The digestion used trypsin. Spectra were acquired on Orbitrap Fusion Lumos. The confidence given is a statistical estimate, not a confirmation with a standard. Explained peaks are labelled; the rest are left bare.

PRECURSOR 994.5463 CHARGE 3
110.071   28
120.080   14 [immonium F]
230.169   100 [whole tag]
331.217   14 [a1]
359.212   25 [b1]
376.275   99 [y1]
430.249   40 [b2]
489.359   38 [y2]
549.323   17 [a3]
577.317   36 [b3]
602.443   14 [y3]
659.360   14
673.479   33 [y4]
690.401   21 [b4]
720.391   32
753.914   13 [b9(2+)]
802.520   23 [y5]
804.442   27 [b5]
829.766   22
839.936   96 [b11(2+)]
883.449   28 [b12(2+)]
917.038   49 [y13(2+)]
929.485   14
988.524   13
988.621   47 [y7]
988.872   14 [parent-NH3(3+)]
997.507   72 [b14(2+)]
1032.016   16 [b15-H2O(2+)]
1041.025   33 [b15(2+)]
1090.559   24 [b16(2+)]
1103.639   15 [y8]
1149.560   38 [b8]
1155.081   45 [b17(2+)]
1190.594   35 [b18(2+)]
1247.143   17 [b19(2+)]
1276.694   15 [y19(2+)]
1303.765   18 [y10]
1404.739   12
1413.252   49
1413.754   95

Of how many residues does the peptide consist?
Length: 21 residues.

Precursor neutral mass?
From (m/z − 1.00728) × 3 we get 2980.617 Da.

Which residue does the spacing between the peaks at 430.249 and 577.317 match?
Gap of 147.068 observed, consistent with residue mass 147.068 for phenylalanine (F).

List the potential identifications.
[TMT6plex]-EAFLNTEDK[TMT6plex]GDSLDSVEALIK[TMT6plex] [99%]

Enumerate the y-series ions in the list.
y1, y2, y3, y4, y5, y7, y8, y10, y13 and y19.

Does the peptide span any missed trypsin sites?
The count is 1, after K9.

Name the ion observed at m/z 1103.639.
At m/z 1103.639: y8, corresponding to the last 8 residues (DSVEALIK), charge 1+.